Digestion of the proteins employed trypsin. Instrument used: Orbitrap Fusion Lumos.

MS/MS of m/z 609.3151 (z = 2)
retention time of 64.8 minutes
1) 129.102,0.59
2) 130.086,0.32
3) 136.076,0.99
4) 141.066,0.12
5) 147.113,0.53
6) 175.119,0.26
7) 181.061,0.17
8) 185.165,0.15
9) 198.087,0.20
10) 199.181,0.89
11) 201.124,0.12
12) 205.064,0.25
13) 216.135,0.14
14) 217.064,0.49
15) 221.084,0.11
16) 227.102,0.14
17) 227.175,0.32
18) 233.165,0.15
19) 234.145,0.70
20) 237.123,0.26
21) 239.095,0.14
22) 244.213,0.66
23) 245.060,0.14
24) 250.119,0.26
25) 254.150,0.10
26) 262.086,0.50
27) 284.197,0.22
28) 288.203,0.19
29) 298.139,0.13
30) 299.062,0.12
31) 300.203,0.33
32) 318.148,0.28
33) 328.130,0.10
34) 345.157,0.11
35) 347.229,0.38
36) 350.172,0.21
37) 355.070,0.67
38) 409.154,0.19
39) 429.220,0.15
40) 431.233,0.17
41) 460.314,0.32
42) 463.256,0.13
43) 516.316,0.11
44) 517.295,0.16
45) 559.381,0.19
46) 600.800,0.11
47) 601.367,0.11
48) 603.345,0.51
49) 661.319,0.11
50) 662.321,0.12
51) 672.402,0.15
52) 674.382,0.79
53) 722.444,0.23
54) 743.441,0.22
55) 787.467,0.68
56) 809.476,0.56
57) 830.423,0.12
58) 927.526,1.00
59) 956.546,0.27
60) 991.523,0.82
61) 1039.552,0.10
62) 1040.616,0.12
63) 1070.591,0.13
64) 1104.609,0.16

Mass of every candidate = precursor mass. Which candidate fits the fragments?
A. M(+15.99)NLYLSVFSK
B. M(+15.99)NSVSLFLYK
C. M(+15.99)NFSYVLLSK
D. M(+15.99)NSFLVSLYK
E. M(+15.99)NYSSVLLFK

Chosen: C (M(+15.99)NFSYVLLSK). Matched b and y ions stand at 5 for A, 4 for B, 11 for C, 5 for D and 4 for E.

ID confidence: 99%
Ions assigned: {"y1-H2O": 129.102, "y1-NH3": 130.086, "Y immonium": 136.076, "y1": 147.113, "b2-CH4SO": 198.087, "y2-H2O": 216.135, "y2": 234.145, "b2-NH3": 245.060, "b2": 262.086, "b3-CH4SO": 345.157, "y3": 347.229, "internal SYV": 350.172, "b3": 409.154, "y4": 460.314, "internal SYVL": 463.256, "y5": 559.381, "precursor-NH3²⁺": 600.800, "y6": 722.444, "y7": 809.476, "y8": 956.546, "y9": 1070.591}
Probably mixed in: ILGM(+15.99)LASVELR, charge 2, m/z 609.35; its peaks: y1 175.119, b2 227.175, b3 284.197, y2 288.203, b4 431.233, y4 516.316, y5 603.345, y6 674.382, y7 787.467, y9 991.523, y10 1104.609